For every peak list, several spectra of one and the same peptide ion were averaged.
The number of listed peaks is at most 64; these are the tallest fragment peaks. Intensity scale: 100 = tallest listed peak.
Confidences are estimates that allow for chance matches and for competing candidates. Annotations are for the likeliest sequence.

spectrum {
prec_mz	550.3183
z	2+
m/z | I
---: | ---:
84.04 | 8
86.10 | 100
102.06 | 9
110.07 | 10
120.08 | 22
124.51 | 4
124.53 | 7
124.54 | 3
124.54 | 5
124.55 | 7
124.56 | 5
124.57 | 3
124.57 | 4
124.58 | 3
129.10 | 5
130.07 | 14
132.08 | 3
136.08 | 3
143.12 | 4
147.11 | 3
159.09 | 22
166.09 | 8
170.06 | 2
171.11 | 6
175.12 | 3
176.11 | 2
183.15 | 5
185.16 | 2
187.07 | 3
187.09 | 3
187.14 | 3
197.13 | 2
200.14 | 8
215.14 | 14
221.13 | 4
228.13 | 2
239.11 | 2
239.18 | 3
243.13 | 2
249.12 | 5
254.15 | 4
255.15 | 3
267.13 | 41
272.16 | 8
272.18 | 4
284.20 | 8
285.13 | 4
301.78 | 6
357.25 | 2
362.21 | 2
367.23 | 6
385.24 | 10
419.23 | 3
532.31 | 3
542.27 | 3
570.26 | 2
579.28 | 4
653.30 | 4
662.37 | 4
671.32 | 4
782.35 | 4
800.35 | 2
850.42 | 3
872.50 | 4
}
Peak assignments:
y1 175.12
y6 662.37
y8 872.50
b2 228.13
a2 200.14
immonium L/I 86.10
Rank 1: NLPLLVGMSR
Conf.: probable, 85%
Competing matches: something else [unlikely, 15%]
Modifications: none
Elemental formula: C48H86N14O13S
Explained intensity: 26%
Cleavages seen: 3 of 9
Protein: Dihydropteroate synthase (folP, P0AC13)
Species: Escherichia coli
Order taken from the database: N1-L2, P3-L4, L5-S9

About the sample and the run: Sample organism: Escherichia coli. Precursors were fragmented using HCD.